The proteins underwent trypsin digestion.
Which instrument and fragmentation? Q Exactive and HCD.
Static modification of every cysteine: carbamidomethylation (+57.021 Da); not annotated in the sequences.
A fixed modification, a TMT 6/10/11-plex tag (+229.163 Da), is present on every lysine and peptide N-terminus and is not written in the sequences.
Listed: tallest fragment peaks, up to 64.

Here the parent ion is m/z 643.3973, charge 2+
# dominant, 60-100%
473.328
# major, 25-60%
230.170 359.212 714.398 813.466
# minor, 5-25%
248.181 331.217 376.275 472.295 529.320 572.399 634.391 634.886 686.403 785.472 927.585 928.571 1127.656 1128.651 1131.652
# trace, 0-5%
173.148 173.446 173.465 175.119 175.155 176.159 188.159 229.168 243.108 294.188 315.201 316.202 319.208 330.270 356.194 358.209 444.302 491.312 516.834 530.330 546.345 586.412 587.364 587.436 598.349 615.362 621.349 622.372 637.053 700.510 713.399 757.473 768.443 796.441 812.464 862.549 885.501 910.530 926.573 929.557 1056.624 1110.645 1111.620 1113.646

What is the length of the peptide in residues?
Residue count: 8.

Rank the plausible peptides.
ELGNAVPK
ID confidence: 98%

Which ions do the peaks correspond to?
473.33 → y2
813.47 → b6
714.40 → b5
230.17 → intact tag
359.21 → b1
634.89 → precursor-NH3^2+
472.30 → b2
376.28 → y1
785.47 → a6
331.22 → a1
572.40 → y3
927.59 → y7
686.40 → a5
634.39 → precursor-H2O^2+
529.32 → b3
444.30 → a2
757.47 → y5
356.19 → internal-LGNA
796.44 → b6-NH3
243.11 → internal-GNA
910.53 → b7

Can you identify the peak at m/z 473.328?
Ion: y2. m/z: 473.328. Corresponds to the last 2 residues (PK), charge 1+.